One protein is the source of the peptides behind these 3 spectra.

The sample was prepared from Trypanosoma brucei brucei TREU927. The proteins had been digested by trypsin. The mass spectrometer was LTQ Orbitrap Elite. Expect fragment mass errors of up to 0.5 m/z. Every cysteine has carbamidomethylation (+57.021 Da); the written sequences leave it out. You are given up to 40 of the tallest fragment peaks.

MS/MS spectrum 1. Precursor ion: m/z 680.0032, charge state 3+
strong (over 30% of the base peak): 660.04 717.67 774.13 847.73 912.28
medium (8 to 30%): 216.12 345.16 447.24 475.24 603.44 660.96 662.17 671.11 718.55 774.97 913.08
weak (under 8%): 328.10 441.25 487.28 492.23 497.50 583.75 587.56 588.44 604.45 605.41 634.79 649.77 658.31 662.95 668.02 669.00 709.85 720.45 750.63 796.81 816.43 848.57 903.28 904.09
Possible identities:
- TNEFIDPIDDKFPMSIR [confident]
Ions assigned:
m/z 603.44: y5
m/z 497.50: y8(2+)
m/z 660.04: y11(2+)
m/z 717.67: y12(2+)
m/z 774.13: y13(2+)
m/z 847.73: y14(2+)
m/z 912.28: y15(2+)
m/z 216.12: b2
m/z 345.16: b3
m/z 492.23: b4
m/z 605.41: b5
m/z 720.45: b6
m/z 328.10: b3-NH3
m/z 475.24: b4-NH3
m/z 604.45: y5+i

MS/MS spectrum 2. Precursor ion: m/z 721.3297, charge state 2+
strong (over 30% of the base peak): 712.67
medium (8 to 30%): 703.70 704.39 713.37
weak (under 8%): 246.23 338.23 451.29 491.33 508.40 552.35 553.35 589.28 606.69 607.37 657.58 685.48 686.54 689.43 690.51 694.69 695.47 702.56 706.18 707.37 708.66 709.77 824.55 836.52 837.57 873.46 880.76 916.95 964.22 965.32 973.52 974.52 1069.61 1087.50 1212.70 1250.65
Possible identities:
- QTSCEFHTIYR [confident]
Ions assigned:
m/z 338.23: y2
m/z 451.29: y3
m/z 552.35: y4
m/z 689.43: y5
m/z 836.52: y6
m/z 606.69: y9(2+)
m/z 873.46: b7-NH3
m/z 712.67: prec-H2O(2+)
m/z 553.35: y4+i
m/z 690.51: y5+i
m/z 837.57: y6+i

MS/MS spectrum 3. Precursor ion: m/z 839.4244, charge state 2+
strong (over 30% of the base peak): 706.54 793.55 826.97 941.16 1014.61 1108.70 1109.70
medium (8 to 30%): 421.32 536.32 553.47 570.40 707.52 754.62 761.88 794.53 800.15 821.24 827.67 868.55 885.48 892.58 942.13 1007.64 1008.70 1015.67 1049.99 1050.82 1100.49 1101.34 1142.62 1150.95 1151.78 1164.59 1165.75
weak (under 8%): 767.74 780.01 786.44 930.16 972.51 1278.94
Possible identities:
- AVNDGITDVSGLDFVR [confident]
Ions assigned:
m/z 421.32: y3
m/z 536.32: y4
m/z 706.54: y6
m/z 793.55: y7
m/z 892.58: y8
m/z 1007.64: y9
m/z 1108.70: y10
m/z 1278.94: y12
m/z 754.62: y14(2+)
m/z 570.40: b6
m/z 786.44: b8
m/z 885.48: b9
m/z 972.51: b10
m/z 1142.62: b12
m/z 553.47: b6-NH3
m/z 868.55: b9-NH3
m/z 707.52: y6+i
m/z 794.53: y7+i
m/z 1008.70: y9+i
m/z 1109.70: y10+i

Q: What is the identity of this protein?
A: LysM domain-containing protein (Tb05.45E22.300, Q57Z45).

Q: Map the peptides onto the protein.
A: TNEFIDPIDDKFPMSIR (41-57), QTSCEFHTIYR (426-436), AVNDGITDVSGLDFVR (640-655).

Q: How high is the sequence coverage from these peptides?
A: 44 of 817 residues (5%).